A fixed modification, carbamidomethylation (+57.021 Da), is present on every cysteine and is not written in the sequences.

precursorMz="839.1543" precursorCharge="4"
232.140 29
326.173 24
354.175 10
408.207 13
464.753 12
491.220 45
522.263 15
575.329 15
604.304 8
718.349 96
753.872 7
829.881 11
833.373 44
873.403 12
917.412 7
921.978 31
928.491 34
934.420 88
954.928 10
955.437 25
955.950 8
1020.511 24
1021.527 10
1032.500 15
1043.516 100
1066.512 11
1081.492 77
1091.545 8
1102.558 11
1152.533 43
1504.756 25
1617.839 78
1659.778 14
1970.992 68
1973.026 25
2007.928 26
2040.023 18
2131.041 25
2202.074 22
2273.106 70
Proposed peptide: FRGEVEPIDPVAGHIPGAQCAAFTDNLGSDGR
Match confidence: 0.99
Other candidates: nothing close
Monoisotopic mass: 3352.5895 Da
Precursor mass error: -0.4 ppm
Explained intensity: 80%
Bond coverage: 16 of 31
Observed mass: 3352.588 Da
Order taken from the database: F1-E6, P10-H14, P16-A18, D25-N26, G28-D30, G31-R32
What each peak is:
* 232.140 = y(2)
* 326.173 = int VEP
* 354.175 = int PGAQ
* 408.207 = b(7)^2
* 464.753 = b(8)^2
* 491.220 = y(5)
* 522.263 = b(9)^2
* 575.329 = int PVAGHI
* 604.304 = y(6)
* 718.349 = b(6)
* 833.373 = y(8)
* 921.978 = b(18)^2
* 928.491 = b(8)
* 934.420 = y(9)
* 1043.516 = b(9)
* 1081.492 = y(10)
* 1152.533 = y(11)
* 1504.756 = b(14)
* 1617.839 = b(15)
* 1970.992 = b(19)
* 2131.041 = b(20)
* 2202.074 = b(21)
* 2273.106 = b(22)

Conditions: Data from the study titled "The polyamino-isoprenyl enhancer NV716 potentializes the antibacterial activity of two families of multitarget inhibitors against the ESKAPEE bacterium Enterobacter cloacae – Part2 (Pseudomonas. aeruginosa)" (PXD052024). Source organism: Pseudomonas aeruginosa BWHPSA046. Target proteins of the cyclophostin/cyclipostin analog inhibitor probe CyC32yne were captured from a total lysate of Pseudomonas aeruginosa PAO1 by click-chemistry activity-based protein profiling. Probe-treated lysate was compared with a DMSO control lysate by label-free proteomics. Experimental condition: strain: PAO1; material: total cell lysate; extract: streptavidin enrichment of desthiobiotin-clicked proteins. Cleavage enzyme: trypsin. For these measurements the instrument was Q Exactive Plus. Multiply charged fragments may be listed at their singly charged m/z, since the data were charge-deconvoluted.